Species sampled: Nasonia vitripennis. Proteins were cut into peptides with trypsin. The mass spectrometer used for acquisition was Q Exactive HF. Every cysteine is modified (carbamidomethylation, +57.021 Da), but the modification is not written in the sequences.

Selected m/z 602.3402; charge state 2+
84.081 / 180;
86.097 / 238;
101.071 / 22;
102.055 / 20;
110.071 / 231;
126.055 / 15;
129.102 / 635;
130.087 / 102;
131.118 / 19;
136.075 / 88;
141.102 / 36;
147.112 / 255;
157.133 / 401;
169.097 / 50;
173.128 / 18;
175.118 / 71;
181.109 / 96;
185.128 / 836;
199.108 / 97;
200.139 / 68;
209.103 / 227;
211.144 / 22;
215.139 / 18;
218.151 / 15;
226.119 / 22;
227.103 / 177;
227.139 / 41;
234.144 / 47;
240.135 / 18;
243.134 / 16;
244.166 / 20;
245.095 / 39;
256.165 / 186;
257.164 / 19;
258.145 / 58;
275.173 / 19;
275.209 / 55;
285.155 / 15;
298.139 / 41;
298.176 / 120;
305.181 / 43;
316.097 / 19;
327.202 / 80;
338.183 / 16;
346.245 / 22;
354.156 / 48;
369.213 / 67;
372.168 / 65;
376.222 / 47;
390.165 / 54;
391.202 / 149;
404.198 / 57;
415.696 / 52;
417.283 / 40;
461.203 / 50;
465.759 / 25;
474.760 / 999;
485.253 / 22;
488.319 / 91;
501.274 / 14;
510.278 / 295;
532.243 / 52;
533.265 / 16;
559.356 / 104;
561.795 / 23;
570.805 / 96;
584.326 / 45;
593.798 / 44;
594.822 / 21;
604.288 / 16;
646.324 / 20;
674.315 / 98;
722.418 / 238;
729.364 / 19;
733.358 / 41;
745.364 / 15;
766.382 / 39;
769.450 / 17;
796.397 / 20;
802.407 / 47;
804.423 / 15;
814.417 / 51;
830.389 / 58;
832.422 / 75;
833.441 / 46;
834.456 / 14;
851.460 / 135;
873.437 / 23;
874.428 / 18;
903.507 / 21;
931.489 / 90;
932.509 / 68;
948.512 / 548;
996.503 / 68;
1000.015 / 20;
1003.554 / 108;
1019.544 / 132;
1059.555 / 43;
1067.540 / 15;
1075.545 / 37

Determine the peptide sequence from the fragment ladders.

Neutral precursor mass: 1202.666 Da, from m/z 602.3402 at charge 2+.

y series, read from the C-terminus, starting from water plus a proton (19.018):
y1 147.112: +128.094 = K
y2 275.209: +128.097 = K
y3 346.245: +71.036 = A
y4 417.283: +71.038 = A
y5 488.319: +71.036 = A
y6 559.356: +71.037 = A
y7 722.418: +163.062 = Y
y8 851.460: +129.042 = E
y9 948.512: +97.052 = P
y10 1019.544: +71.032 = A
From the final y ion to the whole peptide (MH+): 184.13 = a gap that may be A + L/I (this step gives no order)

b series, reading in from the N-terminus, initial value a proton (1.007):
b2 185.128: +184.121 = a gap that may be A + L/I (this step gives no order)
b3 256.165: +71.037 = A

These singly charged ions give only part of the sequence: <184.121>APEYAAAAKK.

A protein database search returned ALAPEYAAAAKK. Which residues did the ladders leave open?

AL accounts for the 184.121 gap (calc. 184.121).
The peptide's calculated mass is 1202.666 Da.

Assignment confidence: secure, 99%
Annotated peaks:
ion	m/z
y1 +K	147.112
y2 +K	275.209
y3 +A	346.245
y4 +A	417.283
y5 +A	488.319
y6 +A	559.356
y7 +Y	722.418
y8 +E	851.460
y9 +P	948.512
y9++	474.760
y10 +A	1019.544
y10++	510.278
b2 +AL	185.128
b3 +A	256.165
y1-H2O	129.102
y1-NH3	130.087
y9-NH3	931.489
y9-H2O++	465.759
y10-H2O++	501.274
a2	157.133
int(AP-CO)	141.102
int(AP)	169.097
int(PE-CO)	199.108
int(AK)	200.139
int(PE)	227.103
int(AAAA)	285.155
int(APE)	298.139
int(PEY)	390.165
int(APEY)	461.203
int(PEYAA)	532.243
immonium K-NH3	84.081
immonium L/I	86.097
immonium E	102.055
immonium Y	136.075
Probably co-isolated: HAYIVTEPM[+15.9949]K (2+), giving b2 209.103, b3 372.168, y3 391.202, b4 485.253, y7 833.441, y8 996.503, y9 1067.540